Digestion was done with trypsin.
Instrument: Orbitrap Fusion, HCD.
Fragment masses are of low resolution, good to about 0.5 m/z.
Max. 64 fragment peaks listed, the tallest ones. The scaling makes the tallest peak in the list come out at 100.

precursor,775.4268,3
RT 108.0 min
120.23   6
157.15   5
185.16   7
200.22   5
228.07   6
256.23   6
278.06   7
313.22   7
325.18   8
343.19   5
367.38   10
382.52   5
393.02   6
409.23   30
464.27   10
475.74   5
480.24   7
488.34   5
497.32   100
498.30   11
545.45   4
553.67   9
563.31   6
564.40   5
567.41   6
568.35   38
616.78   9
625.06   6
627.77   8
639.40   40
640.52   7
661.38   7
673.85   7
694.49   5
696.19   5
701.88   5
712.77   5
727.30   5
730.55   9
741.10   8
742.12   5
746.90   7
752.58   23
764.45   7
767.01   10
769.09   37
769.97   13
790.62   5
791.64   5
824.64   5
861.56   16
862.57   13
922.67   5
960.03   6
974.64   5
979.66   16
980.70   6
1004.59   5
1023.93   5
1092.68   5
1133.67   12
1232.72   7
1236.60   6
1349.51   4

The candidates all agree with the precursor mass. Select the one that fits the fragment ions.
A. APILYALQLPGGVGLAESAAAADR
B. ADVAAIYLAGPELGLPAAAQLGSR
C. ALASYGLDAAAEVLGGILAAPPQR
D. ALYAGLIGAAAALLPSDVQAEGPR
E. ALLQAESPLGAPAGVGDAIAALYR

Option C.

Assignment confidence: confident
What each peak is:
  185.16 b2
  256.23 b3
  325.18 b4-H2O
  343.19 b4
  488.34 b5-H2O
  497.32 y4
  498.30 y4+i
  563.31 b6
  567.41 b12^2
  568.35 y5
  616.78 b13^2
  639.40 y6
  640.52 y6+i
  701.88 b15^2
  730.55 b16^2
  752.58 y7
  769.09 prec-H2O^3
  922.67 y9
  979.66 y10
  980.70 y10+i
  1004.59 b11
  1092.68 y11
  1133.67 b12
  1232.72 b13